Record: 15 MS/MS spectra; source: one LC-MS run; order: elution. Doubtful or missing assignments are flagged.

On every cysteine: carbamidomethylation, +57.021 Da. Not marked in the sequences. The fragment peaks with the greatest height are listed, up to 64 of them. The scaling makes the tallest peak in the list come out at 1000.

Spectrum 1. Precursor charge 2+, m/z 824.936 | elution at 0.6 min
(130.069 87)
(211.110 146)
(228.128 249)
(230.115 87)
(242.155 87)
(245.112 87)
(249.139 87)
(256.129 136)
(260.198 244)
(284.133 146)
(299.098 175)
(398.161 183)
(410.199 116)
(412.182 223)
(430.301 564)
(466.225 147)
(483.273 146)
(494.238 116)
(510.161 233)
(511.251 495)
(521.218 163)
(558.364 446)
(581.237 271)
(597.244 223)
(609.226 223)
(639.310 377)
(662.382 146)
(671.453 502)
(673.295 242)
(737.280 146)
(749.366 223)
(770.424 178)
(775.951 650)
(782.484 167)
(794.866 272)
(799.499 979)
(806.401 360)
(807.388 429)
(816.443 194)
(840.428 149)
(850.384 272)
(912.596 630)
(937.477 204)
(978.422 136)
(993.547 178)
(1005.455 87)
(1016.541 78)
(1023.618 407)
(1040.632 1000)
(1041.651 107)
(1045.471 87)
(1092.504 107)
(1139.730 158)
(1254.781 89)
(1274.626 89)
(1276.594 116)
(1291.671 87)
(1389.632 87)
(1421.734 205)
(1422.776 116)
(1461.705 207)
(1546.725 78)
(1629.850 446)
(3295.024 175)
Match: LNS[+79.9663]DVQLQLQGLLK, 0.99
Fragment assignments:
260.198	y2
430.301	y4
558.364	y5
671.453	y6
799.499	y7
912.596	y8
1040.632	y9
1139.730	y10
1421.734	y12
510.161	b4
609.226	b5
737.280	b6
850.384	b7
978.422	b8
1276.594	b11
782.484	y7-NH3
1023.618	y9-NH3
662.382	y12-H3PO4++
211.110	b2-NH3
412.182	b4-H3PO4
511.251	b5-H3PO4
639.310	b6-H3PO4
993.547	b9-H3PO4
581.237	a5
775.951	prec-H3PO4++

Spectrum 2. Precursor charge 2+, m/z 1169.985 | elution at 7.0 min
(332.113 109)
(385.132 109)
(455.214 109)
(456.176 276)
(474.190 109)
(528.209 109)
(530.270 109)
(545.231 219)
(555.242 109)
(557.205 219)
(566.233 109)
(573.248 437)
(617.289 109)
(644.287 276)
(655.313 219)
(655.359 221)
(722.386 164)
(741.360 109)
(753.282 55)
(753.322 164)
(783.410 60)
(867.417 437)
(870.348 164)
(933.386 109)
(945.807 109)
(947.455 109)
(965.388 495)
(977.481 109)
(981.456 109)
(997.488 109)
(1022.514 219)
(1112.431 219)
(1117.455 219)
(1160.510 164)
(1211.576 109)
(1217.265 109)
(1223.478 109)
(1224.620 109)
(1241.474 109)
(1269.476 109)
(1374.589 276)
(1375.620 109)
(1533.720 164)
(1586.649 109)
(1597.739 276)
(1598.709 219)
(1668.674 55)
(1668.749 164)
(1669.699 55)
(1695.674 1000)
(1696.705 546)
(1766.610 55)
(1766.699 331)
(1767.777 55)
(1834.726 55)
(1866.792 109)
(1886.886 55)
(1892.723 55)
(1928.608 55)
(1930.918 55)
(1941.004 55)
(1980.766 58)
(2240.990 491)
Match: AAESDVAPEEVEM[+15.9949]PDPVS[+79.9663]ENK, 0.90
Fragment assignments:
557.205	y4
753.322	y6
965.388	y8
1112.431	y9
1241.474	y10
1695.674	y14
1766.699	y15
933.386	y16++
474.190	b5
573.248	b6
644.287	b7
1374.589	b13
1586.649	b15
867.417	y8-H3PO4
1223.478	y10-H2O
1668.749	y15-H3PO4
1767.777	y16-H3PO4
456.176	b5-H2O
555.242	b6-H2O
455.214	int(PEEV)

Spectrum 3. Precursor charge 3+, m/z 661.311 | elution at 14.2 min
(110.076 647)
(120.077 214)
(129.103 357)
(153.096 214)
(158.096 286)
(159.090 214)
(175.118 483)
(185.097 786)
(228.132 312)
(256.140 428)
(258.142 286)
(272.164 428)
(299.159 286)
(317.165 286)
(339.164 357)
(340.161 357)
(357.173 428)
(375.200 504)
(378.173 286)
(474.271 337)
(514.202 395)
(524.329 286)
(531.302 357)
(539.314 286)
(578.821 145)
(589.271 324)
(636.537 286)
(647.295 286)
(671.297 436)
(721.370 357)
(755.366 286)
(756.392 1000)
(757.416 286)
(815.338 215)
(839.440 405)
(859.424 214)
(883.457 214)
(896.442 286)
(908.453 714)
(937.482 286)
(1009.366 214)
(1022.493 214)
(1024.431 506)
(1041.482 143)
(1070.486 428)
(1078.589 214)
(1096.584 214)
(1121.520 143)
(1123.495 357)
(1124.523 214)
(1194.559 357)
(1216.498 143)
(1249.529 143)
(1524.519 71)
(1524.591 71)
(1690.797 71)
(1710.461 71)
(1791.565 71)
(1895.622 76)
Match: [+42.0106]-AAATSSSAVAVST[+79.9663]PQGVAER, 0.80; or [+42.0106]-AAATSSSAVAVS[+79.9663]TPQGVAER, 0.10
Fragment assignments (first sequence):
175.118	y1
375.200	y3
474.271	y4
756.392	y7
1024.431	y9
1123.495	y10
1194.559	y11
357.173	b4
859.424	b10
839.440	y8-H3PO4
1096.584	y11-H3PO4
589.271	y11-NH3++
339.164	b4-H2O
671.297	b8-H2O
228.132	a3
258.142	int(SAV)

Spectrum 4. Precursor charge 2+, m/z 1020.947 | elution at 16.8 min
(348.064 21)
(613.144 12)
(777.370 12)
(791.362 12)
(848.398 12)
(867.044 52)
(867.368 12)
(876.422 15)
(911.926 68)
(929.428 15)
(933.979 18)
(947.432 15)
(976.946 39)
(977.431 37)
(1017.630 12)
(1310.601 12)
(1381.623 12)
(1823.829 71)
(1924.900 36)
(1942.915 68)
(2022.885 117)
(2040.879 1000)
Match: ETNDSLAHKTS[+79.9663]ETAEATR, 0.35; or ETNDSLAHKT[+79.9663]SETAEATR, 0.25; or none of these, 0.40
Fragment assignments (first sequence):
777.370	y7
1381.623	y12
791.362	y14++
947.432	y9-H3PO4
2040.879	prec

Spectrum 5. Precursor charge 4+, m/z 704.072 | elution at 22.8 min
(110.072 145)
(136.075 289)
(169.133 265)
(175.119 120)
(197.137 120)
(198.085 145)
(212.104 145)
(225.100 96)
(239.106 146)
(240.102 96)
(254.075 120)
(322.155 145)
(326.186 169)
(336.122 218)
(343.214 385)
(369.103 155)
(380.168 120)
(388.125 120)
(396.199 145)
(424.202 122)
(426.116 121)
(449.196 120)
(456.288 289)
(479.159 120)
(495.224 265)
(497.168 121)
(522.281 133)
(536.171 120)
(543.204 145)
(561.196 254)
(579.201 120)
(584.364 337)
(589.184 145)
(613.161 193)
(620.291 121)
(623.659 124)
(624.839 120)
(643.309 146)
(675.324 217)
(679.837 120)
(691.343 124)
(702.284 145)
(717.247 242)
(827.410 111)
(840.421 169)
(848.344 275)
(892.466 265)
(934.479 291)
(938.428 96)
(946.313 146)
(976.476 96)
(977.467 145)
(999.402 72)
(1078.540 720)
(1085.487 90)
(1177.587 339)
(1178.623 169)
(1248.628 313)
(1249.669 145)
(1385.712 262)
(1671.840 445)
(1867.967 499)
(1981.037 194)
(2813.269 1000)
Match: AGS[+79.9663]SDDGYLPVTGAGHAVGEGGGHQLPAR, 0.55; or AGSS[+79.9663]DDGYLPVTGAGHAVGEGGGHQLPAR, 0.30
Fragment assignments (first sequence):
175.119	y1
343.214	y3
456.288	y4
892.466	y9
1078.540	y11
1177.587	y12
1248.628	y13
1385.712	y14
1671.840	y18
1867.967	y20
934.479	y20++
1981.037	y21
613.161	b6
946.313	b9
326.186	y3-NH3
827.410	y18-H2O++
198.085	b3-H3PO4
848.344	b9-H3PO4
938.428	prec+++
2813.269	prec
380.168	int(GGHQ)
110.072	imm H
136.075	imm Y

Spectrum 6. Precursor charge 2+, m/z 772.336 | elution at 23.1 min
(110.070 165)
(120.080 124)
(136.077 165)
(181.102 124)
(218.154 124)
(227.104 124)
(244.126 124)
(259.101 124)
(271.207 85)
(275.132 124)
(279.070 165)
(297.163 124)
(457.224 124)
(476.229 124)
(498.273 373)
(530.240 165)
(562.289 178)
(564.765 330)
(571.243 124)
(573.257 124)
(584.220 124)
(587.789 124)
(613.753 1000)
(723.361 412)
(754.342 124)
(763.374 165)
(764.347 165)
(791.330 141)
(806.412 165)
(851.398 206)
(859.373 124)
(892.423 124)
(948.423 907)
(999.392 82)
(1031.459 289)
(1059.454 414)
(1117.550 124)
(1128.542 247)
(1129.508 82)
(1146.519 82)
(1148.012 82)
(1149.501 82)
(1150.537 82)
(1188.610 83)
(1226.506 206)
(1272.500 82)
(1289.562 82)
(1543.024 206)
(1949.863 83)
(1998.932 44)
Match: FGLPT[+79.9663]PSSDNTEAK, 0.90
Fragment assignments:
218.154	y2
562.289	y5
764.347	y7
948.423	y9
1226.506	y11
613.753	y11++
1031.459	y10-H3PO4
1128.542	y11-H3PO4
564.765	y11-H3PO4++
498.273	b5-H3PO4
723.361	prec-H3PO4++
120.080	imm F

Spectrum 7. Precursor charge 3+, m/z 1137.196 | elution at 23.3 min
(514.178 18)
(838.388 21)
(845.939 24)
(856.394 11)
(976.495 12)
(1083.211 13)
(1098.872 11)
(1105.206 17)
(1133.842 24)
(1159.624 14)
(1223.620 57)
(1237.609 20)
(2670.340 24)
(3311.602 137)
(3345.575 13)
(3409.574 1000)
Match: [+42.0106]-ASS[+79.9663]DEKPVPTPASTGGDGGPAGKPTTTSTM[+15.9949]LLDK, 0.30; or [+42.0106]-AS[+79.9663]SDEKPVPTPASTGGDGGPAGKPTTTSTM[+15.9949]LLDK, 0.25; or none of these, 0.45
Fragment assignments (first sequence):
1223.620	y11
845.939	y17++
1237.609	y26++
2670.340	y28
1159.624	y11-CH4SO
514.178	b5-H3PO4
838.388	b8-H3PO4
3409.574	prec

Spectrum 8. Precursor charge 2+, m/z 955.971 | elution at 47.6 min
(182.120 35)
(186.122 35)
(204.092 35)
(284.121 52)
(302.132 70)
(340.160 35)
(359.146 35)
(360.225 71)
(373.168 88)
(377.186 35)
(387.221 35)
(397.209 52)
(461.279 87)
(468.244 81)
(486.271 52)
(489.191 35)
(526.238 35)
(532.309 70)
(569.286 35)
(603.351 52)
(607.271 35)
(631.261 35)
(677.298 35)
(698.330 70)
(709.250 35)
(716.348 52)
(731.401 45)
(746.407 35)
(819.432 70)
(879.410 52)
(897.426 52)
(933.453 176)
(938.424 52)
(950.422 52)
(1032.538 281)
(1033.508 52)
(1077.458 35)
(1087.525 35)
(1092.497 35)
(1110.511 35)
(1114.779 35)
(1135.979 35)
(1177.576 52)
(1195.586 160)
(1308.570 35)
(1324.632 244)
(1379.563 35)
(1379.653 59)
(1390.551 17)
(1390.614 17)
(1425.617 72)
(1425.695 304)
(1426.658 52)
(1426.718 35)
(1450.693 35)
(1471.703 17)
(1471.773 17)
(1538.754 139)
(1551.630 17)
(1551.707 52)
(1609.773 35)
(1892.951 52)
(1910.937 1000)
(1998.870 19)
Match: TAEALTEYVNSEAATNVK, 0.99
Fragment assignments:
360.225	y3
461.279	y4
532.309	y5
603.351	y6
819.432	y8
933.453	y9
1032.538	y10
1195.586	y11
1324.632	y12
1425.695	y13
1538.754	y14
302.132	b3
373.168	b4
716.348	b7
879.410	b8
1308.570	b12
1379.653	b13
1450.693	b14
1551.707	b15
1177.576	y11-H2O
284.121	b3-H2O
468.244	b5-H2O
569.286	b6-H2O
698.330	b7-H2O
1910.937	prec

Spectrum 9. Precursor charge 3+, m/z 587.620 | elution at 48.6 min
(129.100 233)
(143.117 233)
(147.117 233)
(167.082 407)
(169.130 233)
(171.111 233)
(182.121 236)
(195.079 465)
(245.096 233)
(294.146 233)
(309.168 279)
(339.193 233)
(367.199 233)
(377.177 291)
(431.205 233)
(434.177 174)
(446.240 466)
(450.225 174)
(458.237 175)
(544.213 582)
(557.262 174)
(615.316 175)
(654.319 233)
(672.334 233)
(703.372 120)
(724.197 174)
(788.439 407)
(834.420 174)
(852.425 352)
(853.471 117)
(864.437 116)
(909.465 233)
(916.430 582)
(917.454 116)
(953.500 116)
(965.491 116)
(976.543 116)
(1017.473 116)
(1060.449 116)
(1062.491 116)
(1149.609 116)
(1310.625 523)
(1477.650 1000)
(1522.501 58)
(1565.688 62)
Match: GLIPS[+79.9663]PVTPM[+15.9949]QIM[+15.9949]HK, 0.85; or none of these, 0.15
Fragment assignments:
431.205	y3
916.430	y7
1017.473	y8
1477.650	y12
171.111	b2
129.100	y1-H2O
143.117	a2

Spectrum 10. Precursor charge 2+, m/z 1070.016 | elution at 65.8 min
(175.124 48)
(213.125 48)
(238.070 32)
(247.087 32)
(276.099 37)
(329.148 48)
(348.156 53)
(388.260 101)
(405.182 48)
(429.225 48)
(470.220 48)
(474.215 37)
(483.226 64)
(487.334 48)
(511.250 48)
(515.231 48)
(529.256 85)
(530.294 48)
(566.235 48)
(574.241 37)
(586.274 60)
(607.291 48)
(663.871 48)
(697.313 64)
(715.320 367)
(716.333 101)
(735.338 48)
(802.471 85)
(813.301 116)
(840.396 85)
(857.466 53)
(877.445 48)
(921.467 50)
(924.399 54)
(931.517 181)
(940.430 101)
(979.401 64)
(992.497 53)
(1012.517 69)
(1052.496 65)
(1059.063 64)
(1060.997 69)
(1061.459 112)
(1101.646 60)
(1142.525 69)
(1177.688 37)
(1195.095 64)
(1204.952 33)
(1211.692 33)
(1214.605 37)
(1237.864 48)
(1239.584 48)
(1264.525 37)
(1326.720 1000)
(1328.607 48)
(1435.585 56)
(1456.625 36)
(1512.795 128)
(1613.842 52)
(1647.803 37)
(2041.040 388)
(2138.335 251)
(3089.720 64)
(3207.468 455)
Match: LSSAS[+79.9663]TGEPQAVESLDVAAVK, 0.60; or LSS[+79.9663]ASTGEPQAVESLDVAAVK, 0.20; or LS[+79.9663]SASTGEPQAVESLDVAAVK, 0.10
Fragment assignments (first sequence):
388.260	y4
802.471	y8
931.517	y9
1326.720	y13
663.871	y13++
1512.795	y15
1613.842	y16
813.301	b8
877.445	y18-H3PO4++
529.256	b6-H3PO4
586.274	b7-H3PO4
715.320	b8-H3PO4
940.430	b10-H3PO4
1239.584	b13-H3PO4
1060.997	prec-H2O++

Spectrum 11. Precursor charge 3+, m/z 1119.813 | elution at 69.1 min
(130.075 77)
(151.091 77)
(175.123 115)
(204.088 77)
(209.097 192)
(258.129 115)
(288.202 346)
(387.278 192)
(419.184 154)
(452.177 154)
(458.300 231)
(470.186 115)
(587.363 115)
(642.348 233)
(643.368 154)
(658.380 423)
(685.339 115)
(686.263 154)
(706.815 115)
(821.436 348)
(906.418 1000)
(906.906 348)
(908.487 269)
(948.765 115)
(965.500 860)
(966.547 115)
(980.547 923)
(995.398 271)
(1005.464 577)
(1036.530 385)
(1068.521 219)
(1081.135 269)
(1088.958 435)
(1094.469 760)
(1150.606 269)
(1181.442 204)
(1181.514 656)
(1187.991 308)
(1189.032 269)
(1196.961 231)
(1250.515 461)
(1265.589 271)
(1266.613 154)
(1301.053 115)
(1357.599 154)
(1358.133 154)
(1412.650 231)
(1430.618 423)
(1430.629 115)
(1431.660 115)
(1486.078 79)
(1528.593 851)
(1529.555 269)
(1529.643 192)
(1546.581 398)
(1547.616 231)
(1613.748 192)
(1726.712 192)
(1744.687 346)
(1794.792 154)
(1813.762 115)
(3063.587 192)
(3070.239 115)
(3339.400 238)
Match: [-17.0265]-QGTEADTATHVSS[+79.9663]PTPTSNM[+15.9949]DNAGSYAEAVLR, 0.98
Fragment assignments:
288.202	y2
387.278	y3
458.300	y4
658.380	y6
821.436	y7
908.487	y8
965.500	y9
1036.530	y10
1150.606	y11
1265.589	y12
1412.650	y13
706.815	y13++
1613.748	y15
906.418	y17++
1005.464	y19++
1088.958	y20++
1301.053	y24++
470.186	b5
686.263	b7
995.398	b10
1094.469	b11
1181.514	b12
1546.581	b15
1744.687	b17
1196.961	b23++
1486.078	b29++
3070.239	b30
1794.792	y17-NH3
452.177	b5-H2O
1250.515	b13-H3PO4
1528.593	b15-H2O
1529.555	b15-NH3
1726.712	b17-H2O
1813.762	b18-H2O

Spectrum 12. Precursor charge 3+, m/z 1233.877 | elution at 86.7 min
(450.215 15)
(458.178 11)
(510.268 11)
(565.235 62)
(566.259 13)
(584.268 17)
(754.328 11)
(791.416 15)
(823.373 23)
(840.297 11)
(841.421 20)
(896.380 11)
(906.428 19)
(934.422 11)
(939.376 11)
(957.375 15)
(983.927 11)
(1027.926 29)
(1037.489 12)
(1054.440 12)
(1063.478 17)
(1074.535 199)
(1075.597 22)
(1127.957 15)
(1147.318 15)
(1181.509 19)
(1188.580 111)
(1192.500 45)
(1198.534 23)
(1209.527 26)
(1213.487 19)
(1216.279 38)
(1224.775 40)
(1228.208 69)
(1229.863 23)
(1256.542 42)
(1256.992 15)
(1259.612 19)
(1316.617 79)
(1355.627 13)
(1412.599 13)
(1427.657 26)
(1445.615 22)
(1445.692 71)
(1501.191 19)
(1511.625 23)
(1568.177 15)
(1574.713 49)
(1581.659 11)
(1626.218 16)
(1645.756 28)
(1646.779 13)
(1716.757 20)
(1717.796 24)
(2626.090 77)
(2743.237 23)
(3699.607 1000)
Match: TTSS[+79.9663]TAAGTVPHDGAFETTAAAEEGANPADLLDSTDK, 0.20; or TTS[+79.9663]STAAGTVPHDGAFETTAAAEEGANPADLLDSTDK, 0.20; or T[+79.9663]TSSTAAGTVPHDGAFETTAAAEEGANPADLLDSTDK, 0.20; or TTSST[+79.9663]AAGTVPHDGAFETTAAAEEGANPADLLDSTDK, 0.15; or none of these, 0.25
Fragment assignments (first sequence):
450.215	y4
791.416	y7
906.428	y8
1074.535	y10
1188.580	y11
1259.612	y12
1316.617	y13
1445.692	y14
1574.713	y15
1645.756	y16
823.373	y16++
2743.237	y27
957.375	b10
1054.440	b11
1581.659	b16
1027.926	b21++
1063.478	b22++
1127.957	b23++
1192.500	b24++
1256.542	b26++
2626.090	b27
1511.625	b31++
1568.177	b32++
1427.657	y14-H2O
840.297	b9-H2O
939.376	b10-H2O
1228.208	prec-NH3+++
3699.607	prec

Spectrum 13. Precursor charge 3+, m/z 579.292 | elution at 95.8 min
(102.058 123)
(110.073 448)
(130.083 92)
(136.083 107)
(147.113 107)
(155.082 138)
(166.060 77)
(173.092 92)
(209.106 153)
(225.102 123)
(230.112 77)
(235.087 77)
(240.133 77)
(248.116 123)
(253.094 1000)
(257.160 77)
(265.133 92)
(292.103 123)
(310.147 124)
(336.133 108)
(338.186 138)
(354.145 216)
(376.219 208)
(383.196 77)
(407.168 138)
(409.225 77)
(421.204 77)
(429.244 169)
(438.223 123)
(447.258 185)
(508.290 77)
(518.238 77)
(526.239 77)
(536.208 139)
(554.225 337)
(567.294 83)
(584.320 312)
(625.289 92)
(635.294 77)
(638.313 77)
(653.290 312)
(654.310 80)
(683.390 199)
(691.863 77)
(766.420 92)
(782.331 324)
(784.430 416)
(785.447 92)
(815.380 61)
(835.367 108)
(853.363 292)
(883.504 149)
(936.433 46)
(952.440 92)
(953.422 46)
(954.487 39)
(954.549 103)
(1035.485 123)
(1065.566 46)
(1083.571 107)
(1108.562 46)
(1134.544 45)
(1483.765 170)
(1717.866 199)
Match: DHTAEVEAVTVHATQK, 0.99
Fragment assignments:
147.113	y1
376.219	y3
447.258	y4
584.320	y5
683.390	y6
784.430	y7
883.504	y8
954.549	y9
1083.571	y10
691.863	y13++
1483.765	y14
253.094	b2
354.145	b3
554.225	b5
653.290	b6
782.331	b7
853.363	b8
952.440	b9
257.160	y2-H2O
429.244	y4-H2O
567.294	y5-NH3
766.420	y7-H2O
1065.566	y10-H2O
235.087	b2-H2O
336.133	b3-H2O
407.168	b4-H2O
536.208	b5-H2O
835.367	b8-H2O
1035.485	b10-H2O
518.238	b10-H2O++
1134.544	b11-H2O
225.102	a2
155.082	int(TA-H2O)
173.092	int(TA)
209.106	int(HA)
230.112	int(TQ)
338.186	int(TVH)
110.073	imm H

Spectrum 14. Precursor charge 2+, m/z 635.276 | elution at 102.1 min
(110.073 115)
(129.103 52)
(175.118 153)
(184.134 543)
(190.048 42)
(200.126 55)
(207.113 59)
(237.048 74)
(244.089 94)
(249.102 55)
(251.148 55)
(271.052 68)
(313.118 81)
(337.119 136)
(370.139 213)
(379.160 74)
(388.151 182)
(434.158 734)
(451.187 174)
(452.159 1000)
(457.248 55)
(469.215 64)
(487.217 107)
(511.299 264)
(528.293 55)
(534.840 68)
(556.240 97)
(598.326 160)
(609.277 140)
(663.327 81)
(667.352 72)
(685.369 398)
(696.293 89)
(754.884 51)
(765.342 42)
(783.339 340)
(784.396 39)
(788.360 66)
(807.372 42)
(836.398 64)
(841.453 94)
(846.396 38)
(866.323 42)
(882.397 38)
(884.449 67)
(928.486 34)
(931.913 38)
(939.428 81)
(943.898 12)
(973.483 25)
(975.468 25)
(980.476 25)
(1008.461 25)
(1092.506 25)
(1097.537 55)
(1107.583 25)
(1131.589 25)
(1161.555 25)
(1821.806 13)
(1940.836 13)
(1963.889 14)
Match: [+42.0106]-SGGSGVSSPS[+79.9663]LGR, 0.99
Fragment assignments:
175.118	y1
609.277	y5
783.339	y7
882.397	y8
939.428	y9
244.089	b3
388.151	b5
487.217	b6
511.299	y5-H3PO4
598.326	y6-H3PO4
685.369	y7-H3PO4
765.342	y7-H2O
841.453	y9-H3PO4
928.486	y10-H3PO4
1008.461	y10-H2O
313.118	b4-H2O
370.139	b5-H2O
556.240	b7-H2O

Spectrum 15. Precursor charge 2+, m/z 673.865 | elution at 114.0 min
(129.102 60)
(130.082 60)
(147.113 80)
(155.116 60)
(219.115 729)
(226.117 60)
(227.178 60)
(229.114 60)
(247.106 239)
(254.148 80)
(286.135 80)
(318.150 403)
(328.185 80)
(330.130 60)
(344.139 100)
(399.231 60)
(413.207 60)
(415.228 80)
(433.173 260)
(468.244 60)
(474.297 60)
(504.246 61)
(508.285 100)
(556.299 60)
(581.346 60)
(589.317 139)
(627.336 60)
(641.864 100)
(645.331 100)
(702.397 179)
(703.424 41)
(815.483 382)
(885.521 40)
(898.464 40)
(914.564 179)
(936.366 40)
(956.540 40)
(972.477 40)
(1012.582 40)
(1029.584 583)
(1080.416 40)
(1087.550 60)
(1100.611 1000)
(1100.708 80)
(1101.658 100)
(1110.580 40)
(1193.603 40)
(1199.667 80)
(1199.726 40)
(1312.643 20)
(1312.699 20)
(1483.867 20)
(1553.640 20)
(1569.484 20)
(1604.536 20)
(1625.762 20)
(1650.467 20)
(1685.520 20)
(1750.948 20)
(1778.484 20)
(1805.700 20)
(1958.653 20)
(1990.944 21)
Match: M[+15.9949]VADVLLDDVLK, 0.99
Fragment assignments:
147.113	y1
474.297	y4
589.317	y5
702.397	y6
815.483	y7
914.564	y8
1029.584	y9
1100.611	y10
1199.667	y11
247.106	b2
318.150	b3
433.173	b4
645.331	b6
1087.550	b10
129.102	y1-H2O
254.148	b3-CH4SO
468.244	b5-CH4SO
219.115	a2
641.864	prec-CH4SO++
328.185	int(DVL)
330.130	int(DDV)

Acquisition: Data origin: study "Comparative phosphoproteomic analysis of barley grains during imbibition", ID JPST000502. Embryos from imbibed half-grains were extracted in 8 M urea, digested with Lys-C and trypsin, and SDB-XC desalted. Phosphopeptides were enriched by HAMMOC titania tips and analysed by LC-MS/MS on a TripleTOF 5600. The sample: organism: Hordeum vulgare; strain: Golden Promise; material: embryo; extract: phosphopeptide enrichment (HAMMOC, titania). The sample was digested using trypsin. The peptides were measured on TripleTOF 5600.